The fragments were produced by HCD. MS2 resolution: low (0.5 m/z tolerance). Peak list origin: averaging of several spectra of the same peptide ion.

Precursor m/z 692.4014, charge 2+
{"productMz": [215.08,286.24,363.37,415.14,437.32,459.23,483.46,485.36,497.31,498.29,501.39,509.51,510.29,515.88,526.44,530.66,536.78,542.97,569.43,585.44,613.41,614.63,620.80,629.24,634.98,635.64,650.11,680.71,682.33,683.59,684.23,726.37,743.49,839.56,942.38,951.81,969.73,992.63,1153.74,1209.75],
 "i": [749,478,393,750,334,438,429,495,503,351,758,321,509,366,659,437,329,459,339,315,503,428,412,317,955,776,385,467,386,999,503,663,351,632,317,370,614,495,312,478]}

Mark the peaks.
y4 (501.39) | y6 +LE (743.49) | y8 +IL (969.73) | y8^2 (485.36) | y10^2 +AE (585.44) | y11^2 +V (634.98) | b2 +DV (215.08) | b3 +A (286.24) | b4 +E (415.14) | b11 (1209.75) | b5-H2O (510.29) | parent-H2O^2 (683.59)

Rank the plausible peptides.
DVAEILLEGLRR
Confidence: 0.99

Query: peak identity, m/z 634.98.
Ion: y11^2. m/z: 634.98. Corresponds to the last 11 residues (VAEILLEGLRR), charge 2+.

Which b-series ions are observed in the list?
b2, b3, b4 and b11.